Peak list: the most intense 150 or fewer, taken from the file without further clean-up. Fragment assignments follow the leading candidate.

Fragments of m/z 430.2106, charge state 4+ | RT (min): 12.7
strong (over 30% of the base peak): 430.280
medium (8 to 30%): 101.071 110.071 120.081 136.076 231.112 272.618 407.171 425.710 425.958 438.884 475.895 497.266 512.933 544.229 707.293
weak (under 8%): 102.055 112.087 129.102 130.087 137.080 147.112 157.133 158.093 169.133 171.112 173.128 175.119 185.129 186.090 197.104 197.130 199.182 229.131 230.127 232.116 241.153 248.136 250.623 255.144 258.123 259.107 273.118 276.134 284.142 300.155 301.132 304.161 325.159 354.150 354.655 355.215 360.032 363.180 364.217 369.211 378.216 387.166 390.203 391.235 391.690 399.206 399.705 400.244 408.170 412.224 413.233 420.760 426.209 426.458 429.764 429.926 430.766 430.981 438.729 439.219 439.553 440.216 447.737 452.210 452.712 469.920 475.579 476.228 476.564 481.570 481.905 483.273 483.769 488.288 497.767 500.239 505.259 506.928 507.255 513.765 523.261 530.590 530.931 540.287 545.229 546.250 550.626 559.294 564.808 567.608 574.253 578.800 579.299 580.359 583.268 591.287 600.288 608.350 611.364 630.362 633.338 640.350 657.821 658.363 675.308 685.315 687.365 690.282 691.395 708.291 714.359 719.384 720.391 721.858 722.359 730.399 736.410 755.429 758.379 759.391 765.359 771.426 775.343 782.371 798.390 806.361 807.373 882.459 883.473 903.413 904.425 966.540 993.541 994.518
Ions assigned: 175.119: y1 +R, 304.161: y2 +E, 407.171: y3 +C, 544.229: y4 +H, 272.618: y4^2, 707.293: y5 +Y, 354.150: y5^2, 806.361: y6 +V, 903.413: y7 +P, 452.210: y7^2, 657.821: y11^2, 438.884: y11^3, 721.858: y12^2 +Q, 481.570: y12^3, 530.590: y13^3 +F, 276.134: b2 +QF, 158.093: y1-NH3, 258.123: b2-H2O, 259.107: b2-NH3, 387.166: b3-NH3, 600.288: b5-NH3, 300.155: b5-H2O^2, 798.390: b7-NH3, 399.206: b7-H2O^2, 994.518: b9-NH3, 497.266: b9-H2O^2, 578.800: b10-H2O^2, 101.071: a1, 248.136: a2, 425.710: precursor-H2O^4, 425.958: precursor-NH3^4, 169.133: internal-PV-CO, 197.130: internal-PV, 301.132: internal-YH, 102.055: Imm-E, 110.071: Imm-H, 112.087: Imm-R-NH3, 120.081: Imm-F, 136.076: Imm-Y, 137.080: Imm-Y isotope, 273.118: y4^2 isotope, 354.655: y5^2 isotope, 399.705: b7-H2O^2 isotope, 408.170: y3 isotope, 426.209: precursor-NH3^4 isotope, 426.458: precursor-NH3^4 2nd isotope, 439.219: y11^3 isotope, 439.553: y11^3 2nd isotope, 452.712: y7^2 isotope, 481.905: y12^3 isotope, 497.767: b9-H2O^2 isotope, 545.229: y4 isotope, 579.299: b10-H2O^2 isotope, 708.291: y5 isotope, 722.359: y12^2 isotope
Candidate peptides: {"QFQGRPTPVYHCER": "99%"}
Modified residues: none | Calculated mass: 1716.8155 Da | Error: -1.3 ppm | Intensity explained: 48% | Backbone bonds with an ion: 10 of 13 | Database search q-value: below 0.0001 | Observed mass: 1716.813 Da
Looks chimeric with: ALEKRPFPPGQHGMR (4+, m/z 430.98): 185.129: b2, 363.180: y3, 500.239: y4, 685.315: y6, 782.371: y7

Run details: Sample from Akkermansia muciniphila ATCC BAA-835. Recorded for this sample: strain: MucT (ATCC BAA-835); material: cells; medium: basal medium; treatment: vehicle control; time: 21 h. The protein sample was treated with trypsin for digestion. For these measurements the instrument was Orbitrap Exploris 480 and fragmentation was done by HCD.